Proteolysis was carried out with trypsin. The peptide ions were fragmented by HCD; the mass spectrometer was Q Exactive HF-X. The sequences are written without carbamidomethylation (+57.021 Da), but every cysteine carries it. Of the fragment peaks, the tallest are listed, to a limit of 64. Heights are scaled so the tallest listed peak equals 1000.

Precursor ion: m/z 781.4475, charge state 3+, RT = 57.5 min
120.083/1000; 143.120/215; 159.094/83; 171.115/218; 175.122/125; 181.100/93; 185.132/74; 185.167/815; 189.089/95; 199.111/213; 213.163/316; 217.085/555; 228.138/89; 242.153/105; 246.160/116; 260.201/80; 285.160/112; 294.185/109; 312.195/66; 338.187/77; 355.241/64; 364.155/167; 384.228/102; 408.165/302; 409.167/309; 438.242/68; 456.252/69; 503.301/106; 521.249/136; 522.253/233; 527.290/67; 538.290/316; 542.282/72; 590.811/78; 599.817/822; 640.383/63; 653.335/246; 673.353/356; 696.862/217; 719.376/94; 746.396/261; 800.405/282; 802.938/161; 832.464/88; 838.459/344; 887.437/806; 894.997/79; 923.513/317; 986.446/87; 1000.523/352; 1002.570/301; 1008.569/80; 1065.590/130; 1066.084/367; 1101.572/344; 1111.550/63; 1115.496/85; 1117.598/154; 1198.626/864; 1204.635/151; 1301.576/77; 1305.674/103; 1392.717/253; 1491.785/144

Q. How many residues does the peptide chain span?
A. It contains 23 residues.

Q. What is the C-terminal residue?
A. Arginine, written R.

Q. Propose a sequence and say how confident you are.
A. VLNGLGIAIVSTSEGVITDKEAR
Posterior probability: 99%

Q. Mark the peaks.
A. y1 = 175.12 | y2 = 246.16 | y4 = 503.30 | y6 = 719.38 | y7 = 832.46 | y10 = 1117.60 | y11 = 1204.64 | y12 = 1305.67 | y13 = 1392.72 | y13²⁺ = 696.86 | y14 = 1491.79 | y14²⁺ = 746.40 | y15²⁺ = 802.94 | y16²⁺ = 838.46 | y17²⁺ = 895.00 | y18²⁺ = 923.51 | y20²⁺ = 1008.57 | y21²⁺ = 1065.59 | b2 = 213.16 | b4 = 384.23 | a2 = 185.17 | int(GLG) = 228.14 | int(GIA) = 242.15 | int(LNG) = 285.16 | int(LGIA) = 355.24
Probable co-eluting peptide: TDFPTLSFDTVYR/2 at m/z 781.40, with b2 = 217.09 | y2 = 338.19 | b3 = 364.16 | y5 = 653.34 | y6 = 800.41 | y7 = 887.44 | y8 = 1000.52 | y9 = 1101.57 | y10 = 1198.63